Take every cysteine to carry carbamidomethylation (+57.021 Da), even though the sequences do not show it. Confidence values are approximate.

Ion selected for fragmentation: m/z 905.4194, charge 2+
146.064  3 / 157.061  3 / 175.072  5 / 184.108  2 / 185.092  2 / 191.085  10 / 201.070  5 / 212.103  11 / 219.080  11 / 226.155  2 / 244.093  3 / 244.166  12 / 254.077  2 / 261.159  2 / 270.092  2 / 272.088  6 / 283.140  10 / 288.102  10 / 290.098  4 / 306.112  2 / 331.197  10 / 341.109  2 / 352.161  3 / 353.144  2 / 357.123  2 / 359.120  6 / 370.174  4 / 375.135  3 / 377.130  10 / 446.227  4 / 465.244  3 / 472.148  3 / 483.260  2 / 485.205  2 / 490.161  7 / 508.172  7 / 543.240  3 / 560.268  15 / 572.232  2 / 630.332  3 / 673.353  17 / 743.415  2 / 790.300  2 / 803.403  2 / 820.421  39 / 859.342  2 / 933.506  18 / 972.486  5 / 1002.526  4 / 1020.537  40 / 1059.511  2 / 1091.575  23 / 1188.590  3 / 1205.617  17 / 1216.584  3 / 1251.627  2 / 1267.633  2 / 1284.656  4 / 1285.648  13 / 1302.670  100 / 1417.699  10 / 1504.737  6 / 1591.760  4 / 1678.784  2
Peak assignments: 244.166 -> y2; 331.197 -> y3; 446.227 -> y4; 560.268 -> y5; 673.353 -> y6; 820.421 -> y7; 933.506 -> y8; 1020.537 -> y9; 1091.575 -> y10; 1205.617 -> y11; 1302.670 -> y12; 1417.699 -> y13; 1504.737 -> y14; 1591.760 -> y15; 1678.784 -> y16; 219.080 -> b2; 306.112 -> b3; 508.172 -> b5; 790.300 -> b8; 226.155 -> y2-18; 543.240 -> y5-17; 1002.526 -> y9-18; 1188.590 -> y11-17; 1284.656 -> y12-18; 1285.648 -> y12-17; 201.070 -> b2-18; 288.102 -> b3-18; 375.135 -> b4-18; 490.161 -> b5-18; 191.085 -> a2; 157.061 -> SS-18 internal; 175.072 -> SS internal; 184.108 -> PN-28 internal; 185.092 -> SP internal; 212.103 -> PN internal; 261.159 -> IF internal; 272.088 -> SSD-18 internal; 283.140 -> PNA internal; 290.098 -> SSD internal; 370.174 -> PNAS internal; 377.130 -> SSSD internal; 483.260 -> PNASI internal
Shortlist:
1) MSSSDPNASIFLNDSPK, probability 99%
Modifications: none | Mass error: -0.5 ppm | Intensity explained: 89% | Bonds covered: 15 of 16 | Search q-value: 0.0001 | Source protein: Tryptophan--tRNA ligase, cytoplasmic (LOC113498613, A0A7E5W1V2) | Protein positions: 285-301 | Residues whose order the peaks leave open: P16-K17

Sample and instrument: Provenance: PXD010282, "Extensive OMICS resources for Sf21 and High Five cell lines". Organisms in this study: Spodoptera frugiperda and Trichoplusia ni. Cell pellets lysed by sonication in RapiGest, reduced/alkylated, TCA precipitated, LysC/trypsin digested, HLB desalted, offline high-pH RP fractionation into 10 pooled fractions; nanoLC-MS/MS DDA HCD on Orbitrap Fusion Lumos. The sample: strain: High Five; material: cells; extract: tryptic peptides, high pH reversed-phase prefractionated; method: MaxQuant Andromeda peak list, HCD FTMS. Digested with trypsin. Peaks come from MaxQuant's processed lists, in which most multiply charged fragments are given as 1+.